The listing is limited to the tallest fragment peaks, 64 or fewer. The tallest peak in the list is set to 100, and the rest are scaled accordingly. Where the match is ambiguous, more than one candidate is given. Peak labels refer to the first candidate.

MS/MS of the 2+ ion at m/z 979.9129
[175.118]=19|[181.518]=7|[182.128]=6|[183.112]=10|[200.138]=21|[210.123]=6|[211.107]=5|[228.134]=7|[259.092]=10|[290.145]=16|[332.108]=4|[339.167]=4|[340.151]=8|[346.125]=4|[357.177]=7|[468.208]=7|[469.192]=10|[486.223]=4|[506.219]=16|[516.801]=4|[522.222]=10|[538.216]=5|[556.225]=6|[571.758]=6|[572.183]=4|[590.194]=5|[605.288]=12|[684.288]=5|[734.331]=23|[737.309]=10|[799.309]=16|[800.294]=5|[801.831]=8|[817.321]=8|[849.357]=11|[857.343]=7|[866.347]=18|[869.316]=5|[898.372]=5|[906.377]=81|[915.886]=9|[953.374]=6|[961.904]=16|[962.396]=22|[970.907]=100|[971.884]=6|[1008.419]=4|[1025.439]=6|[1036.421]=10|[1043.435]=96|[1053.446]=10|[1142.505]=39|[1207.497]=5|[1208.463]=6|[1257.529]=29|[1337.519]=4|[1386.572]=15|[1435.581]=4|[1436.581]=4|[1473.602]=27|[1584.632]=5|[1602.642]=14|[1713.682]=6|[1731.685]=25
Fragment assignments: 970.907 parent-H2O(2+); 1043.435 y_9; 906.377 y_8; 1142.505 y_10; 1257.529 y_11; 1473.602 y_13; 1731.685 y_15; 734.331 y_6; 200.138 a_2; 175.118 y_1; 866.347 y_15(2+); 290.145 y_2; 506.219 y_4; 799.309 b_7-H2O; 1386.572 y_12; 1602.642 y_14; 605.288 y_5; 849.357 y_7; 259.092 internal-EE; 1036.421 b_9-NH3; 1053.446 b_9; 737.309 y_13(2+); 469.192 b_4-NH3; 522.222 y_9(2+); 915.886 y_16(2+); 340.151 b_3-NH3; 801.831 y_14(2+); 817.321 b_7; 228.134 b_2; 468.208 b_4-H2O; 357.177 b_3; 857.343 y_15-H2O(2+); 1208.463 b_11-NH3; 1713.682 y_15-H2O; 571.758 y_10(2+); 556.225 b_5-NH3; 210.123 b_2-H2O; 800.294 b_7-NH3; 1207.497 b_11-H2O; 211.107 b_2-NH3; 1584.632 y_14-H2O; 898.372 b_8-H2O; 684.288 b_6-H2O; 332.108 internal-SED; 1436.581 b_13-NH3; 1337.519 b_12-NH3; 486.223 b_4; 346.125 internal-EES; 1435.581 b_13-H2O; 339.167 b_3-H2O
Match: QVEESEDVHGDEVSEDR (0.99)
Modifications: none | Molecular formula: C77H119N23O37 | Monoisotopic mass: 1957.8137 Da | Mass error: -1.3 ppm | Share of listed intensity explained: 88% | Cleavages seen: 15 of 16 | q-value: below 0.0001 | Protein match: Nucleolar protein 56 (TGME49_247470, A0A125YGZ7) | Species: Toxoplasma gondii | Order taken from the database: S14-E15

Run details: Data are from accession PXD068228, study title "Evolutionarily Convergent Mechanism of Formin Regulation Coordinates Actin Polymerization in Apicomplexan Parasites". Material from Toxoplasma gondii ME49 was analysed. Bead-bound proteins boiled in reducing buffer, partly separated on 12% Bis-Tris gel, Coomassie-stained, excised, reduced, alkylated, trypsin-digested in gel; 2 h C18 nanoLC on Orbitrap Eclipse, data-dependent HCD MS2. Conditions of this sample: strain: ME49; extract: in-gel tryptic digest. Proteins were cut into peptides with trypsin. Instrument used: Orbitrap Eclipse.